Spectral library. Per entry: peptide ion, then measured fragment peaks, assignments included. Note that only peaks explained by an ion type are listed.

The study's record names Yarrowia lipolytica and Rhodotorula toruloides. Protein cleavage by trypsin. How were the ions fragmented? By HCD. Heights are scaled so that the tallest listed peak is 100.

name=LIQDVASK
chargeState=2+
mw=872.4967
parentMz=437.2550
mass | RA | ion
--- | --- | ---
129.101 | 11 | y1-H2O
130.085 | 6 | y1-NH3
143.117 | 2 | internal VA-CO
147.112 | 11 | y1
171.112 | 2 | internal VA
199.179 | 100 | a2
215.103 | 2 | internal DV
216.133 | 5 | y2-H2O
227.174 | 15 | b2
234.144 | 16 | y2
244.092 | 12 | internal QD
305.181 | 19 | y3
315.165 | 6 | y6-H2O++
343.160 | 12 | internal QDV
357.177 | 4 | internal IQD
380.709 | 3 | y7++
404.250 | 19 | y4
414.197 | 6 | internal QDVA
502.253 | 5 | y5-NH3
519.276 | 21 | y5
629.324 | 19 | y6-H2O
630.309 | 43 | y6-NH3
647.335 | 84 | y6
760.418 | 25 | y7
$$$$
Chance of being right: 99%

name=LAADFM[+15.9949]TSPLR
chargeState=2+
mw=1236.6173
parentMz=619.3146
mass | RA | ion
--- | --- | ---
120.080 | 11 | imm F
157.132 | 49 | a2
175.117 | 11 | y1
185.127 | 73 | b2
256.164 | 21 | b3
258.106 | 4 | internal AAD
295.110 | 3 | internal FM[+15.9949]
334.138 | 4 | internal ADF
371.191 | 15 | b4
385.254 | 27 | y3
425.217 | 6 | y7-H2O++
434.222 | 21 | y7++
472.286 | 26 | y4
491.735 | 6 | y8++
518.249 | 12 | y9-H2O++
527.253 | 21 | y9++
553.765 | 5 | y10-H2O++
562.772 | 13 | y10++
573.333 | 48 | y5
587.318 | 5 | precursor-CH4SO++
610.311 | 7 | precursor-H2O++
656.373 | 12 | y6-CH4SO
702.360 | 4 | y6-H2O
720.368 | 43 | y6
803.438 | 12 | y7-CH4SO
867.437 | 43 | y7
918.464 | 16 | y8-CH4SO
982.464 | 61 | y8
989.502 | 31 | y9-CH4SO
1035.492 | 4 | y9-H2O
1053.500 | 100 | y9
1060.537 | 7 | y10-CH4SO
1124.537 | 27 | y10
$$$$
Chance of being right: 99%

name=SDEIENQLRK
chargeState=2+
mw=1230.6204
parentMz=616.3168
mass | RA | ion
--- | --- | ---
147.112 | 5 | y1
175.070 | 10 | a2
203.064 | 47 | b2
245.076 | 8 | internal DE
303.212 | 14 | y2
332.106 | 68 | b3
394.221 | 6 | y6++
416.298 | 9 | y3
417.198 | 8 | a4
445.192 | 7 | b4
450.763 | 26 | y7++
506.280 | 14 | y8-H2O++
515.285 | 40 | y8++
544.353 | 12 | y4
572.800 | 10 | y9++
607.307 | 10 | precursor-H2O++
607.803 | 12 | precursor-NH3++
658.395 | 46 | y5
769.425 | 9 | y6-H2O
770.410 | 15 | y6-NH3
787.436 | 100 | y6
900.516 | 43 | y7
1029.559 | 15 | y8
1085.513 | 9 | b9
$$$$
Chance of being right: 99%

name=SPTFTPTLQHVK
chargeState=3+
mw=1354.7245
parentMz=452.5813
mass | RA | ion
--- | --- | ---
110.070 | 18 | imm H
120.079 | 100 | imm F
129.102 | 9 | y1-H2O
147.112 | 14 | y1
157.096 | 44 | a2
171.112 | 13 | internal PT-CO
185.090 | 29 | b2
199.106 | 10 | internal PT
221.127 | 48 | internal TF-CO
246.180 | 10 | y2
249.121 | 39 | internal TF
350.170 | 9 | internal TFT
383.237 | 17 | y3
411.742 | 62 | y7++
423.568 | 40 | y11+++
446.577 | 12 | precursor-H2O+++
447.220 | 14 | internal PTFT
462.266 | 30 | y8++
494.271 | 8 | y4-NH3
511.295 | 30 | y4
516.240 | 13 | b5-H2O
534.254 | 19 | b5
577.316 | 16 | y10-H2O++
624.380 | 42 | y5
676.374 | 8 | internal PTLQHV
725.426 | 32 | y6
804.462 | 14 | y7-H2O
822.477 | 68 | y7
905.515 | 11 | y8-H2O
923.525 | 24 | y8
$$$$
Chance of being right: 99%

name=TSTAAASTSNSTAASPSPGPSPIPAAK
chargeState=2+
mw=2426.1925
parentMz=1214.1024
mass | RA | ion
--- | --- | ---
218.150 | 4 | y2
240.135 | 4 | internal PAA
242.114 | 3 | internal SPG
272.123 | 3 | b3-H2O
315.166 | 3 | internal TAAA
331.162 | 3 | internal STAA
343.161 | 5 | b4-H2O
386.240 | 60 | y4
414.199 | 6 | b5-H2O
432.210 | 5 | b5
485.235 | 10 | b6-H2O
503.247 | 6 | b6
549.303 | 6 | internal PGPSPI
572.267 | 6 | b7-H2O
590.274 | 4 | b7
596.377 | 14 | y6
673.316 | 7 | b8-H2O
760.353 | 3 | b9-H2O
780.461 | 9 | y8
837.476 | 3 | y9
892.403 | 3 | b10
934.536 | 66 | y10
979.432 | 5 | b11
1021.566 | 7 | y11
1062.469 | 7 | b12-H2O
1080.480 | 3 | b12
1100.607 | 3 | y12-H2O
1118.619 | 100 | y12
1133.508 | 9 | b13-H2O
1204.549 | 6 | b14-H2O
1205.102 | 6 | precursor-H2O++
1205.647 | 64 | y13
1222.556 | 5 | b14
1276.691 | 41 | y14
1291.572 | 6 | b15-H2O
1309.585 | 6 | b15
1347.724 | 24 | y15
1448.774 | 18 | y16
1493.657 | 3 | b17
1535.802 | 15 | y17
1649.845 | 10 | y18
1736.877 | 13 | y19
1837.915 | 9 | y20
1924.957 | 7 | y21
$$$$
Chance of being right: 99%